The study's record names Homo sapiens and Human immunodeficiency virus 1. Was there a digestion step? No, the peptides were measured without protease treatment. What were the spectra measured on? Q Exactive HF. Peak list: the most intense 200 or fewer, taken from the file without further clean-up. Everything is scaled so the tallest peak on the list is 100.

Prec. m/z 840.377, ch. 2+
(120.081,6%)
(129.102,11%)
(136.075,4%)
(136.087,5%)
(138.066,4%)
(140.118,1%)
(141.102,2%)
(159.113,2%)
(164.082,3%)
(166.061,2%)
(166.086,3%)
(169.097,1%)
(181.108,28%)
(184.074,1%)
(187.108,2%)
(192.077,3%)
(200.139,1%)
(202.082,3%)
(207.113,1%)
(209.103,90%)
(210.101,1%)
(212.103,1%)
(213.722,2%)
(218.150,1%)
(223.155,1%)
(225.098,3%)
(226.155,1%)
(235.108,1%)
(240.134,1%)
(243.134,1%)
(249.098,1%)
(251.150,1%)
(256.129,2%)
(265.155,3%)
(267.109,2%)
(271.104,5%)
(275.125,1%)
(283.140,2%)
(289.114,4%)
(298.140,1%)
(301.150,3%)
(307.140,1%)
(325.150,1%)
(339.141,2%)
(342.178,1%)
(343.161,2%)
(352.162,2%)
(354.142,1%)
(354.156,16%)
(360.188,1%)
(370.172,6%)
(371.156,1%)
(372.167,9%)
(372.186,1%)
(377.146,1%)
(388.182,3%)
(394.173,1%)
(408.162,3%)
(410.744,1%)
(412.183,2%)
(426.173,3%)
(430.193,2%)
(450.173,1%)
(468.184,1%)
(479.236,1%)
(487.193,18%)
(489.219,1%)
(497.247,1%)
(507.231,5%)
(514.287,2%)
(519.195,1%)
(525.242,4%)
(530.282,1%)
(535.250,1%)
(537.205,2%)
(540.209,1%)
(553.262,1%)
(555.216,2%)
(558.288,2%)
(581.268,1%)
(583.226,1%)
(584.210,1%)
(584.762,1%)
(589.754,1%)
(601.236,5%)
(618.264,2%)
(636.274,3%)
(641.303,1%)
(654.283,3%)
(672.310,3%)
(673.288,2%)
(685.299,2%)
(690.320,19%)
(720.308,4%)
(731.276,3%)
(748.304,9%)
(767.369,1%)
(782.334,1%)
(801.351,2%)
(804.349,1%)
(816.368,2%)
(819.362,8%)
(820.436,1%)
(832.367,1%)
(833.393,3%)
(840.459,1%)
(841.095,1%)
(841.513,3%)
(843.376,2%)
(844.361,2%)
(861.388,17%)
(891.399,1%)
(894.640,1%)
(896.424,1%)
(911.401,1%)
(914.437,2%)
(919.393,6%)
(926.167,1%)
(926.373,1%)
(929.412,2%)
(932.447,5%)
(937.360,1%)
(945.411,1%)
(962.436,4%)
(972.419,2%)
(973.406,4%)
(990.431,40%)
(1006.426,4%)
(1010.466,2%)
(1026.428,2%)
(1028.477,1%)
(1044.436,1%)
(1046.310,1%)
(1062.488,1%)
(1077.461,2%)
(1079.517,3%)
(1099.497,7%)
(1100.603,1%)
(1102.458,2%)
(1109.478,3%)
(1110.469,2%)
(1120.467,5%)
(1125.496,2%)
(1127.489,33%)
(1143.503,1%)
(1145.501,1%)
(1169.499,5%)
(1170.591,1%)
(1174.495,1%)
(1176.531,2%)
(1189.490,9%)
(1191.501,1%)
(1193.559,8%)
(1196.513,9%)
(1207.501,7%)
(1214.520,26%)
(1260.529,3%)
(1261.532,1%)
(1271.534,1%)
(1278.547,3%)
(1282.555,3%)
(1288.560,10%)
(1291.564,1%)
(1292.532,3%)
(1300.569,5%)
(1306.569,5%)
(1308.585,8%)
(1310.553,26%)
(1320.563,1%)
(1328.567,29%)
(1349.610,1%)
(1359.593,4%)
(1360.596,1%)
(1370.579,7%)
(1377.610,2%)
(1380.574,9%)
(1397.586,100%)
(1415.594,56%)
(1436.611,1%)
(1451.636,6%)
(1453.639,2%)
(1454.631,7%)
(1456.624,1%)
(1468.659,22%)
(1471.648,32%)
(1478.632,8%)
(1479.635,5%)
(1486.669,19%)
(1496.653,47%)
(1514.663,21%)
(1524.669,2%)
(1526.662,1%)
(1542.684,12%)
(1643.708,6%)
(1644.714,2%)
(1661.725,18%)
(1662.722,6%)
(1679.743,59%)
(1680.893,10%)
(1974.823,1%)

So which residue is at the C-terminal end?
Phenylalanine, i.e. F.

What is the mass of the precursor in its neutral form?
Using (m/z − 1.00728) × 2, the mass is 1678.739 Da.

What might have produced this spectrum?
HAYDNFLEHSNSVF (99%)

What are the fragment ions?
immonium F at 120.081; immonium Y at 136.075; internal SV-CO at 159.113; y1 at 166.086; internal SV-H2O at 169.097; a2 at 181.108; internal SV at 187.108; internal SN at 202.082; internal AY-CO at 207.113; b2 at 209.103; internal HS at 225.098; internal AY at 235.108; internal LE at 243.134; internal EH-H2O at 249.098; y2 at 265.155; internal EH at 267.109; internal SNS-H2O at 271.104; internal NSV-H2O at 283.140; internal SNS at 289.114; internal NSV at 301.150; internal HSN at 339.141; internal EHS at 354.142; b3-H2O at 354.156; b3 at 372.167; internal DNF at 377.146; internal SNSV at 388.182; internal HSNS at 426.173; internal EHSN at 468.184; b4 at 487.193; y5-H2O at 535.250; internal YDNF at 540.209; y5 at 553.262; b5-H2O at 583.226; b5-NH3 at 584.210; b5 at 601.236; y6-H2O at 672.310; y6-NH3 at 673.288; y6 at 690.320; a6 at 720.308; b6-NH3 at 731.276; b6 at 748.304; y7-H2O at 801.351; y7 at 819.362; a7 at 833.393; b7-H2O at 843.376; b7-NH3 at 844.361; b7 at 861.388; y8-H2O at 914.437; y8 at 932.447; a8 at 962.436; b8-H2O at 972.419; b8-NH3 at 973.406; b8 at 990.431; y9-NH3 at 1062.488; y9 at 1079.517; a9 at 1099.497; b9-H2O at 1109.478; b9 at 1127.489; y10-NH3 at 1176.531; y10 at 1193.559; b10-H2O at 1196.513; b10 at 1214.520; y11-NH3 at 1291.564; a11 at 1300.569; y11 at 1308.585; b11-H2O at 1310.553; b11 at 1328.567; b12-H2O at 1397.586; b12 at 1415.594; y12-H2O at 1453.639; y12-NH3 at 1454.631; y12 at 1471.648; a13 at 1486.669; b13-H2O at 1496.653; b13 at 1514.663; y13-H2O at 1524.669; y13 at 1542.684; p at 1679.743

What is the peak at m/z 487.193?
The peak at m/z 487.193 is the ion b4, which here means the first 4 residues (HAYD), charge 1+.

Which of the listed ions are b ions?
b2, b3, b4, b5, b6, b7, b8, b9, b10, b11, b12 and b13.